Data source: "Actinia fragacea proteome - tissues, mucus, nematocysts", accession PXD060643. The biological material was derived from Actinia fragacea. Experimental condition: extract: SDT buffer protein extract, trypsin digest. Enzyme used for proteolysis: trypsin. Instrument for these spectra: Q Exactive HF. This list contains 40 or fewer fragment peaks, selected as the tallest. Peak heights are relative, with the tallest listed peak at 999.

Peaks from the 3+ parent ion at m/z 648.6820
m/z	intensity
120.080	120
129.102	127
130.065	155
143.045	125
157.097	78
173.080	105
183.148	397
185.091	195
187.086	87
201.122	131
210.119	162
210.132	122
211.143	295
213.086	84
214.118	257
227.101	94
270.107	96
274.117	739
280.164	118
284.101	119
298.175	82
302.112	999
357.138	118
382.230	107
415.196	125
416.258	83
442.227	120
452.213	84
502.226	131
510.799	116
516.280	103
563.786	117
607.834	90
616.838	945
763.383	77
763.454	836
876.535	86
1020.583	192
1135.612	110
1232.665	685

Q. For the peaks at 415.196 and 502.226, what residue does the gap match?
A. A difference of 87.030 is observed; it matches serine (S), residue mass 87.032.

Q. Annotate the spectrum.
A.
416.258,y3+ +QIR
763.454,y6+ +PHL
382.230,y6++
876.535,y7+ +L
1020.583,y9+ +GS
510.799,y9++
1135.612,y10+ +D
1232.665,y11+ +P
616.838,y11++
302.112,b2+ +DW
415.196,b3+ +L
502.226,b4+ +S
607.834,y11-H2O++
284.101,b2-H2O+
274.117,a2+
157.097,internal SP-CO
183.148,internal PL-CO
185.091,internal SP
201.122,internal LS
211.143,internal PL
213.086,internal PD
270.107,internal PDG
280.164,internal LSP-H2O
298.175,internal LSP
357.138,internal PDGS

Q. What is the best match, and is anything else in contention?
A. DWLSPLPDGSLPHLQIR, probability 99%

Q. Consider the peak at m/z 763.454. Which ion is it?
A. For m/z 763.454, the assignment is y6+: the last 6 residues (PHLQIR), charge 1+.

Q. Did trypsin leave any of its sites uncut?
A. Count: 0.

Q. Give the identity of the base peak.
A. m/z 302.112 represents b2+, namely the first 2 residues (DW), charge 1+.